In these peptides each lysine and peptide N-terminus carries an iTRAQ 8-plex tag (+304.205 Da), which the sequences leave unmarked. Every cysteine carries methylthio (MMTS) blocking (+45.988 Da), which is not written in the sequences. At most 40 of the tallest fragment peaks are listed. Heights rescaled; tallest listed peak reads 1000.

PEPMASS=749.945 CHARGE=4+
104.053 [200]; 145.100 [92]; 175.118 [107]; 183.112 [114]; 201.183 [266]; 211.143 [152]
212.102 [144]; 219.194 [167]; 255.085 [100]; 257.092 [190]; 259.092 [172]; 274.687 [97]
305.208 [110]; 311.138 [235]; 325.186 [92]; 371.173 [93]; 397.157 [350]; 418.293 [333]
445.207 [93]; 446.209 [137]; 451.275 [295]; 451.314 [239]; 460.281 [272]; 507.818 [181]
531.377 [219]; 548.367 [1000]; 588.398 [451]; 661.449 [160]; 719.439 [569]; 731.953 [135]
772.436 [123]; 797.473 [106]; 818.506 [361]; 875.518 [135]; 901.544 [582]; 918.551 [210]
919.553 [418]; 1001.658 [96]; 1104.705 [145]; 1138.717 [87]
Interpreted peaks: 451.31 -> y1+, 548.37 -> y2+, 274.69 -> y2++, 661.45 -> y3+, 1001.66 -> y6+, 1138.72 -> y7+, 731.95 -> y10++, 797.47 -> y11++, 875.52 -> y13++, 418.29 -> b1+, 531.38 -> b2+, 588.40 -> b3+, 719.44 -> b4+, 818.51 -> b5+, 919.55 -> b6+, 901.54 -> b6-H2O+, 211.14 -> internal LP, 212.10 -> internal PN, 325.19 -> internal PNI, 104.05 -> imm. M, 305.21 -> whole tag
Shortlist:
  LLGMVTIASGGVMPNIHNLLLPK - very strong, 99%
Modifications: only the fixed ones
Chemical formula: C122[13C]14H234N34[15N]2O34S2
Species: Triticum aestivum
Measured neutral mass: 2995.751 Da

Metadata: The sample was taken from Triticum aestivum. Proteolysis: trypsin. For these measurements the instrument was Q Exactive HF.